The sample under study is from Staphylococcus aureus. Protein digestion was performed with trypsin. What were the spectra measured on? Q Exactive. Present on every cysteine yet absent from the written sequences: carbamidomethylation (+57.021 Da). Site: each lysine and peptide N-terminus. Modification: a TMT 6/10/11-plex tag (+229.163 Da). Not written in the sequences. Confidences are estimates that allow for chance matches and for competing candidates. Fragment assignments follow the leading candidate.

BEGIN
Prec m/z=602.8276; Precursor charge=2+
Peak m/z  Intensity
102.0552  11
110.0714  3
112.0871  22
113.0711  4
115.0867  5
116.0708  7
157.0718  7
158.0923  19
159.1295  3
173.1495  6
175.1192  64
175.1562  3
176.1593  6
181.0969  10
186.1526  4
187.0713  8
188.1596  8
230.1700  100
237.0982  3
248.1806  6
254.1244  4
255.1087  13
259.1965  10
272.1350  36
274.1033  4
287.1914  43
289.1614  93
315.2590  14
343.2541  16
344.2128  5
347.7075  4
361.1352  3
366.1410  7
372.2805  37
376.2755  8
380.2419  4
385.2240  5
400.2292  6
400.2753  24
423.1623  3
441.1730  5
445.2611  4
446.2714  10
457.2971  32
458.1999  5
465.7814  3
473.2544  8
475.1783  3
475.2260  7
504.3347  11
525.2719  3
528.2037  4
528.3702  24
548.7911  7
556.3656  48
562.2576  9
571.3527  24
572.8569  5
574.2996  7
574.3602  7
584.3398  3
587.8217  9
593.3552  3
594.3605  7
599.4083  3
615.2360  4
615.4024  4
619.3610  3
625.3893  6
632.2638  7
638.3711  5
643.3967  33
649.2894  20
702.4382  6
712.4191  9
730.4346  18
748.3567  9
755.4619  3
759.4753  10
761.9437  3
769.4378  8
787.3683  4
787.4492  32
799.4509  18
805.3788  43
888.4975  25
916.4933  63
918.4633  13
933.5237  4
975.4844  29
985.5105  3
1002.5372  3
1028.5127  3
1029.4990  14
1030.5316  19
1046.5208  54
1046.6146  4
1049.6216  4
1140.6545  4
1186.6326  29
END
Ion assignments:
102.06,imm E
112.09,imm R-17
158.09,y1-17
175.12,y1
187.07,int. GE
230.17,cleaved tag
259.20,a1
272.14,y2-17
274.10,int. SGE
287.19,b1
289.16,y2
361.14,int. SSGE
372.28,a2
400.28,b2
457.30,b3
458.20,y4-17
475.23,y4
528.37,a4
556.37,b4
562.26,y5
615.40,a5
625.39,b5-18
632.26,y6-17
643.40,b5
649.29,y6
702.44,a6
712.42,b6-18
730.43,b6
748.36,y7
769.44,b7-18
787.37,y8-18
787.45,b7
805.38,y8
888.50,a8
916.49,b8
918.46,y9
1002.54,a9
1030.53,b9
Proposed sequence: GIGVSSGENR - high, 99%
PTMs: only the fixed ones; Calculated mass: 1203.6411 Da; Backbone bonds with an ion: 9 of 9; Neutral mass: 1203.641 Da; Cleavage: one end was not made by the enzyme; Order not shown by the fragments: none